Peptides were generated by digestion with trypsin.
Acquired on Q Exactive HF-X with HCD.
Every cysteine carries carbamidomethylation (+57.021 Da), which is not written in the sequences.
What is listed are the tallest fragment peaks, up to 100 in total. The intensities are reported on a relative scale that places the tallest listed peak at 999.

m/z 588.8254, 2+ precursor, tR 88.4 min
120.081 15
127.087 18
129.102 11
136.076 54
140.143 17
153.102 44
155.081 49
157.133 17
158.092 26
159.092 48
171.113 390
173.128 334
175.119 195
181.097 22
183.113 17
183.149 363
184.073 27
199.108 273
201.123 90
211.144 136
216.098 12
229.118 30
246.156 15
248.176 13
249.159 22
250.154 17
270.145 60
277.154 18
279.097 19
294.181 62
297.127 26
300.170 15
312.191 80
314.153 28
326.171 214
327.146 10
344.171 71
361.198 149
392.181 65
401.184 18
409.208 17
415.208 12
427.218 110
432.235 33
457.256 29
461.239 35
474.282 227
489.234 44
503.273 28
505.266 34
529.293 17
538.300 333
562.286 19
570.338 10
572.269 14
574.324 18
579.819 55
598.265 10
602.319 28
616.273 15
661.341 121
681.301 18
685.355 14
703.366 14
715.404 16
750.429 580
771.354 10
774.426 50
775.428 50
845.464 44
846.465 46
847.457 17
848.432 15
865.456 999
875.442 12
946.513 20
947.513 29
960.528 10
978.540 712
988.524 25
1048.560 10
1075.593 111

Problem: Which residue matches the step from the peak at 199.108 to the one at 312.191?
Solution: Here the gap is 113.083, a match for leucine or isoleucine (L/I) with its residue mass of 113.084.

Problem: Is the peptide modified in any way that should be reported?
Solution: No reportable modification.

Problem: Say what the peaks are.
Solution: {"immonium Y": 136.076, "y(1)-NH3": 158.092, "immonium W": 159.092, "a(2)": 171.113, "y(1)": 175.119, "b(2)-H2O": 181.097, "int PL-CO": 183.149, "b(2)": 199.108, "int LD-CO": 201.123, "int PL": 211.144, "int LD": 229.118, "int YL-CO": 249.159, "int YL": 277.154, "int DY": 279.097, "b(3)-H2O": 294.181, "int LW": 300.170, "b(3)": 312.191, "int PLD": 326.171, "y(2)-NH3": 344.171, "y(2)": 361.198, "int LDY": 392.181, "b(4)-H2O": 409.208, "b(4)": 427.218, "y(3)-NH3": 457.256, "y(3)": 474.282, "int PLDY": 489.234, "int LDYL": 505.266, "y(8)-H2O²⁺": 529.293, "y(8)²⁺": 538.300, "y(4)-NH3": 570.338, "b(5)-H2O": 572.269, "precursor-H2O²⁺": 579.819, "int PLDYL": 602.319, "b(6)-H2O": 685.355, "b(6)": 703.366, "int PLDYLL": 715.404, "y(5)": 750.429, "y(6)-NH3": 848.432, "y(6)": 865.456, "y(7)-H2O": 960.528, "y(7)": 978.540, "y(8)": 1075.593}

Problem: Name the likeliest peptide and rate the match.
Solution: TPLDYLLWR (99%)

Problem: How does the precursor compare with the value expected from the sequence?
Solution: Expected m/z 588.8242; deviation +2.0 ppm.

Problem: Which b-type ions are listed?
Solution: b2, b3, b4 and b6.